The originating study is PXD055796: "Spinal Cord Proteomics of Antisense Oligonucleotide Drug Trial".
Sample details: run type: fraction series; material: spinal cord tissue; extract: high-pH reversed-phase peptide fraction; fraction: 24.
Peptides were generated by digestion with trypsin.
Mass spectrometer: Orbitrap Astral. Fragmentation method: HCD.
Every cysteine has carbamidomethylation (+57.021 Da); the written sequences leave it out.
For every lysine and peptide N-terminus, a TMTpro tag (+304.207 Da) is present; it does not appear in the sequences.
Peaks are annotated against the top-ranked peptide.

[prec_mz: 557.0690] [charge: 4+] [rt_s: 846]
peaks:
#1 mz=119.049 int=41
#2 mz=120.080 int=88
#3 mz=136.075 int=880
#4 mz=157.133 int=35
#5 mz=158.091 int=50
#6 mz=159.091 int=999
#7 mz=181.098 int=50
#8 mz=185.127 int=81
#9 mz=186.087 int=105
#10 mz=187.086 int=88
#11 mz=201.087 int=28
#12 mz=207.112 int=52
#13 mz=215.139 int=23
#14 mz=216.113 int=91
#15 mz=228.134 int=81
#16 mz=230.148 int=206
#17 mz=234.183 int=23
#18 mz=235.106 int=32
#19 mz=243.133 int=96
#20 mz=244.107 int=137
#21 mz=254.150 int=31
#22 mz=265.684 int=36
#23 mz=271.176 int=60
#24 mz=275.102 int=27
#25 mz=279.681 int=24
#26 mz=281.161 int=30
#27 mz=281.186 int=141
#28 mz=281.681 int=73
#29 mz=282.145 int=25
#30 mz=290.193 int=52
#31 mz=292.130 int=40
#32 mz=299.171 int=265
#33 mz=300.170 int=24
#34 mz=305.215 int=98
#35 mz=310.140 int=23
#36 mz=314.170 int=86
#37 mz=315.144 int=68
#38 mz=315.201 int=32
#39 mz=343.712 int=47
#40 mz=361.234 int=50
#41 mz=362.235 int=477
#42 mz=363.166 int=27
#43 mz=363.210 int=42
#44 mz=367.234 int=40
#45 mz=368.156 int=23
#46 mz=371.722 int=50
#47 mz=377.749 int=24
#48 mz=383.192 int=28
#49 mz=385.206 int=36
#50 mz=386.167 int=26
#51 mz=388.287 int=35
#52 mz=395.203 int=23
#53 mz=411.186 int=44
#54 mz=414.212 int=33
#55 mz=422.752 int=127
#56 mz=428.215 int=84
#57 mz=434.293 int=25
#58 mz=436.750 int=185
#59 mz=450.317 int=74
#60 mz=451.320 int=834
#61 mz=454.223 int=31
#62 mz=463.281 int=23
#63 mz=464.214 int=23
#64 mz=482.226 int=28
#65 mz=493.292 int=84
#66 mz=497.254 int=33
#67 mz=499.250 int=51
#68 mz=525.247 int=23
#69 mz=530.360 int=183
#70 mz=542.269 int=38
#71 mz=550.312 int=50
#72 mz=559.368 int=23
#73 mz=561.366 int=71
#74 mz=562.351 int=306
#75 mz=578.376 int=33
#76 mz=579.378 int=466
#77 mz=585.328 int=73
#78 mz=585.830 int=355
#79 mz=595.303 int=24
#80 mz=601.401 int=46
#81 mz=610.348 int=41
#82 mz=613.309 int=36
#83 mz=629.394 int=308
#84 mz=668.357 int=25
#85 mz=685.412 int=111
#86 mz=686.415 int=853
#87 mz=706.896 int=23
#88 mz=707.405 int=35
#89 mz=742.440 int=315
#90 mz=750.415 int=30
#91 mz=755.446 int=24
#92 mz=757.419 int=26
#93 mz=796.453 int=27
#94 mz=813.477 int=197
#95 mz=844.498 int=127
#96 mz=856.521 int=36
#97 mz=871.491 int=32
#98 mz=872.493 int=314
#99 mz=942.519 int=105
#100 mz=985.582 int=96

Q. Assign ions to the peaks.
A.
* 451.320 = y1
* 579.378 = y2
* 290.193 = y2^2
* 742.440 = y3
* 371.722 = y3^2
* 813.477 = y4
* 942.519 = y5
* 362.235 = b1
* 629.394 = b4
* 686.415 = b5
* 872.493 = b6
* 985.582 = b7
* 434.293 = y1-NH3
* 561.366 = y2-H2O
* 562.351 = y2-NH3
* 281.681 = y2-NH3^2
* 363.210 = y3-NH3^2
* 796.453 = y4-NH3
* 530.360 = a3
* 601.401 = a4
* 844.498 = a6
* 157.133 = internal AL-CO
* 158.091 = internal NA-CO
* 185.127 = internal AL
* 186.087 = internal NA
* 201.087 = internal EA
* 207.112 = internal AY-CO
* 215.139 = internal LE-CO
* 216.113 = internal GW-CO
* 228.134 = internal IN
* 235.106 = internal AY
* 243.133 = internal LE
* 244.107 = internal GW
* 292.130 = internal YQ
* 299.171 = internal INA
* 300.170 = internal WI
* 314.170 = internal ALE
* 315.144 = internal AGW
* 363.166 = internal AYQ
* 385.206 = internal ALEA
* 414.212 = internal WIN
* 428.215 = internal NALE
* 136.075 = imm. Y
* 159.091 = imm. W
* 305.215 = cleaved tag

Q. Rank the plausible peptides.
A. GPVAGWINALEAYQK (prob. 0.99)

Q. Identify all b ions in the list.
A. b1, b4, b5, b6 and b7.